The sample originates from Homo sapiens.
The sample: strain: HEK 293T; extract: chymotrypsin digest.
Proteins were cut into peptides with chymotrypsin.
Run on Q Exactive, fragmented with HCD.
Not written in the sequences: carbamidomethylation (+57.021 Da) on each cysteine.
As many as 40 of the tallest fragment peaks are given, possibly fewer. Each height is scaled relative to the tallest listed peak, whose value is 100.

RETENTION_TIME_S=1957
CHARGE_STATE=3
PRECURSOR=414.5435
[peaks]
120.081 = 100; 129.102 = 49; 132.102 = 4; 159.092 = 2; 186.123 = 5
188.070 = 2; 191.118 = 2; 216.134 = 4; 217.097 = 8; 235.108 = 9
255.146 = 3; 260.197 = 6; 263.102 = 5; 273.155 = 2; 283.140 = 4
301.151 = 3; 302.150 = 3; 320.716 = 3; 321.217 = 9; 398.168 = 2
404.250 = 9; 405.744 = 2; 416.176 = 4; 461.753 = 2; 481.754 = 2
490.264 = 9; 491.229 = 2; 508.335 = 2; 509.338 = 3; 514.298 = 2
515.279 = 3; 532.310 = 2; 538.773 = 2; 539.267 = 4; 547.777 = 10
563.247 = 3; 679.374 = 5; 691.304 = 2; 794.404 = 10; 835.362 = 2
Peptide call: FDGKDFQGSKL (confident)
Elemental formula: C56H84N14O18
Calculated mass: 1240.6088 Da
Mass error: -0.1 ppm
Bonds covered: 9 of 10
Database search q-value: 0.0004
From protein: RNA-binding protein EWS (EWSR1, Q01844)
Position in protein: 430-440
Stretches of unproven order: G8-S9
Identified fragments: y1 +L 132.102, y2 +K 260.197, y4 +GS 404.250, y5 +Q 532.310, y6 +F 679.374, y7 +D 794.404, y8^2+ +K 461.753, y9^2+ +G 490.264, y10^2+ +D 547.777, b2 +FD 263.102, b5 +GKD 563.247, y5-H2O 514.298, y5-NH3 515.279, y9-NH3^2+ 481.754, y10-H2O^2+ 538.773, y10-NH3^2+ 539.267, a2 235.108, internal GK 186.123, internal SK 216.134, internal GSK-H2O 255.146, internal GSK 273.155, internal DGK 301.151, internal DGKD 416.176, imm(F) 120.081